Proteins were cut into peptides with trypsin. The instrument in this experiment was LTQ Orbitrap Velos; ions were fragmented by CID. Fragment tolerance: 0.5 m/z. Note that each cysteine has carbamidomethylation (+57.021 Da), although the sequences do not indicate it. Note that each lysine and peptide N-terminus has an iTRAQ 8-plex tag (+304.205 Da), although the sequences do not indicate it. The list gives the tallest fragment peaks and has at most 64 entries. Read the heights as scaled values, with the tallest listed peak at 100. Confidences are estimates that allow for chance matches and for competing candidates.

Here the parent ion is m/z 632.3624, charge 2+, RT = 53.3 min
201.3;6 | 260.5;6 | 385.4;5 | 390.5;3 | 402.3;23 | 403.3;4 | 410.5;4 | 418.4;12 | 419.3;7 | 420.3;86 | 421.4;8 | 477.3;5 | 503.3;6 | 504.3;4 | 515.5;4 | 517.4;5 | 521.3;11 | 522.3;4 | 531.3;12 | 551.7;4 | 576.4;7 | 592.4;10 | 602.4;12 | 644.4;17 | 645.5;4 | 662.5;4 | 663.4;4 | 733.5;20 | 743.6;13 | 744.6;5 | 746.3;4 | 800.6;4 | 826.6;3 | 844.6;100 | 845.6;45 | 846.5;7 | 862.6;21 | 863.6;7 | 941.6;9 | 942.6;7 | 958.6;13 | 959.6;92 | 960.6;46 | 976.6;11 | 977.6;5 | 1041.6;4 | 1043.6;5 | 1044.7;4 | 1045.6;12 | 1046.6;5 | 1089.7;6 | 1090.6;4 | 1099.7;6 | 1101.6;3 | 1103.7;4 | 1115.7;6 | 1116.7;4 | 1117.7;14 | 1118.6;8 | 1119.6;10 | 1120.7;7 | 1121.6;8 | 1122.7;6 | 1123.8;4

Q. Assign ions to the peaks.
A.
y3-17 385.4
y3 402.3
y3 isotope 403.3
b1 420.3
b1 isotope 421.4
b2-18 503.3
b2 521.3
b2 isotope 522.3
y4 531.3
a3 592.4
b3-18 602.4
y5 644.4
y5 isotope 645.5
b4 733.5
y6 743.6
y6 isotope 744.6
y7-18 826.6
y7 844.6
y7 isotope 845.6
b5 862.6
b5 isotope 863.6
b6-18 958.6
b6-17 959.6
b6-17 isotope 960.6
b6 976.6
b6 isotope 977.6
b7 1089.7
b7 isotope 1090.6

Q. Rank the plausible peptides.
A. DTVIENLR
Estimated probability: 99%

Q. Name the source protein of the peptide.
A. General vesicular transport factor p115 (Uso1, P41542, Rattus norvegicus), residues 757 to 764.

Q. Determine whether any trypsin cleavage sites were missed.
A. No missed sites.

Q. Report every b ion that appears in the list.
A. b1, b2, b4, b5, b6 and b7.